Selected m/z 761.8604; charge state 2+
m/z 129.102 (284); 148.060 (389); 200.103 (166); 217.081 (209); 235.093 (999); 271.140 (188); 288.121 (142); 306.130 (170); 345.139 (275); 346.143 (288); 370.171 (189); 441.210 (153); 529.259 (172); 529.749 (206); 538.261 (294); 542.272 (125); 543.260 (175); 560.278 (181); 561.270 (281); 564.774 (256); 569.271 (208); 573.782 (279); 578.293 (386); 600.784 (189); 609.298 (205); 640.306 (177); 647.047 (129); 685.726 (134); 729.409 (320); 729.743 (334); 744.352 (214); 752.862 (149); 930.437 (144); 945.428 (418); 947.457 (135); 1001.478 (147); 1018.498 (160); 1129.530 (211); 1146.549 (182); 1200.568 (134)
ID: QGKYTPSGQAGAAASE
Confidence: 99%
PTMs: none
Intensity explained: 72%
Bond coverage: 8 of 15
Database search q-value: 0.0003
Protein's organism: Homo sapiens
Observed mass: 1521.706 Da
Stretches of unproven order: Q1-T5, P6-Q9
Labelled peaks: 148.060 is y1, 200.103 is internal QA, 217.081 is y2-18, 235.093 is y2, 271.140 is internal AGAA, 288.121 is y3-18, 306.130 is y3, 370.171 is internal PSGQ, 441.210 is internal PSGQA, 529.259 is b11-18^2+, 529.749 is b11-17^2+, 538.261 is b11^2+, 560.278 is b5-18, 561.270 is b5-17, 564.774 is b12-18^2+, 573.782 is b12^2+, 578.293 is b5, 600.784 is b13-17^2+, 609.298 is b13^2+, 752.862 is p-18^2+, 930.437 is b9-17, 945.428 is y11, 947.457 is b9, 1001.478 is b10-17, 1018.498 is b10, 1129.530 is b12-17, 1146.549 is b12, 1200.568 is b13-17

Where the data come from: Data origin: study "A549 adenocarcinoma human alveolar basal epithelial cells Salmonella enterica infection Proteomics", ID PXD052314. Organisms in this study: Escherichia coli and Homo sapiens. Conditions of this sample: strain: A549; material: cells. Take into account that no protease digestion was applied to these peptides. Spectra were acquired by HCD fragmentation; the instrument was Orbitrap Exploris 480.